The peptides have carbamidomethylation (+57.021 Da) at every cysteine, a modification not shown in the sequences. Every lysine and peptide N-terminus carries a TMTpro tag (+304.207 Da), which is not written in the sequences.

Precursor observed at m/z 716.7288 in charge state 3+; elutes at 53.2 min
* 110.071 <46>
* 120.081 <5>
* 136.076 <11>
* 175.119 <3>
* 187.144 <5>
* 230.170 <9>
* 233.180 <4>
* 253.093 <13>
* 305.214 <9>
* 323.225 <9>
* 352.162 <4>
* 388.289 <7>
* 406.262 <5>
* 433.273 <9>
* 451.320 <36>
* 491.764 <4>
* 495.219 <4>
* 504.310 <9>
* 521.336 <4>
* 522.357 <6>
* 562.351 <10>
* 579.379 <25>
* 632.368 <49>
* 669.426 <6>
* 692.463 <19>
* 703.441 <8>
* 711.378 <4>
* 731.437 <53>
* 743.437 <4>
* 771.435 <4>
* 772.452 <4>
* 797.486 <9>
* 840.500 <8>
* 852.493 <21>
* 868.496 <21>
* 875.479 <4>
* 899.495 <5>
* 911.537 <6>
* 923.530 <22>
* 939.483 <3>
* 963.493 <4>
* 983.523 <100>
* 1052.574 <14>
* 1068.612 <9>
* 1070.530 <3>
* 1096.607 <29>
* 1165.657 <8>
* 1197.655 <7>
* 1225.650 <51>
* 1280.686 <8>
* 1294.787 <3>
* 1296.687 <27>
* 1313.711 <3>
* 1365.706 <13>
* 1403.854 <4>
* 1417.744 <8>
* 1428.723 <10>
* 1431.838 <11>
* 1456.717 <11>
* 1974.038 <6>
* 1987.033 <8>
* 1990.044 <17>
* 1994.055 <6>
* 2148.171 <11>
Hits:
  QAQVHN[Deamidated]LEACLQK | 99%
Mods: deamidation on N6
Molecular formula: C80[13C]14H156N22[15N]4O28S
Precursor mass error: -0.4 ppm
Intensity explained: 77%
Backbone bonds with an ion: 12 of 12
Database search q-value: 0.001
Precursor neutral mass: 2147.165 Da
Order not fixed by the main ion series: none
Fragment assignments:
* 110.071 <46> = H immonium
* 120.081 <5> = unknown
* 136.076 <11> = unknown
* 175.119 <3> = unknown
* 187.144 <5> = unknown
* 230.170 <9> = unknown
* 233.180 <4> = unknown
* 253.093 <13> = internal HN[Deamidated]
* 305.214 <9> = cleaved tag
* 323.225 <9> = unknown
* 352.162 <4> = internal VHN[Deamidated]
* 388.289 <7> = unknown
* 406.262 <5> = unknown
* 433.273 <9> = b1
* 451.320 <36> = y1
* 491.764 <4> = unknown
* 495.219 <4> = internal HN[Deamidated]LE
* 504.310 <9> = b2
* 521.336 <4> = unknown
* 522.357 <6> = unknown
* 562.351 <10> = y2-NH3
* 579.379 <25> = y2
* 632.368 <49> = b3
* 669.426 <6> = unknown
* 692.463 <19> = y3
* 703.441 <8> = a4
* 711.378 <4> = unknown
* 731.437 <53> = b4
* 743.437 <4> = unknown
* 771.435 <4> = unknown
* 772.452 <4> = unknown
* 797.486 <9> = unknown
* 840.500 <8> = a5
* 852.493 <21> = y4
* 868.496 <21> = b5
* 875.479 <4> = unknown
* 899.495 <5> = unknown
* 911.537 <6> = unknown
* 923.530 <22> = y5
* 939.483 <3> = unknown
* 963.493 <4> = unknown
* 983.523 <100> = b6
* 1052.574 <14> = y6
* 1068.612 <9> = a7
* 1070.530 <3> = unknown
* 1096.607 <29> = b7
* 1165.657 <8> = y7
* 1197.655 <7> = a8
* 1225.650 <51> = b8
* 1280.686 <8> = y8
* 1294.787 <3> = unknown
* 1296.687 <27> = b9
* 1313.711 <3> = unknown
* 1365.706 <13> = unknown
* 1403.854 <4> = unknown
* 1417.744 <8> = y9
* 1428.723 <10> = a10
* 1431.838 <11> = unknown
* 1456.717 <11> = b10
* 1974.038 <6> = unknown
* 1987.033 <8> = unknown
* 1990.044 <17> = unknown
* 1994.055 <6> = unknown
* 2148.171 <11> = prec

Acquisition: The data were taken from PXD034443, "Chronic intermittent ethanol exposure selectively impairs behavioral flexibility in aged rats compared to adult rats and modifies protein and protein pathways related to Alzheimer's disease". Taxonomy: Rattus norvegicus. Sample details: material: hippocampus; time: young adult (8 weeks old at start); tmt mix: ethanol gavage and water gavage rats; fraction: 22. The digesting enzyme was trypsin. Instrument of acquisition: Q Exactive HF.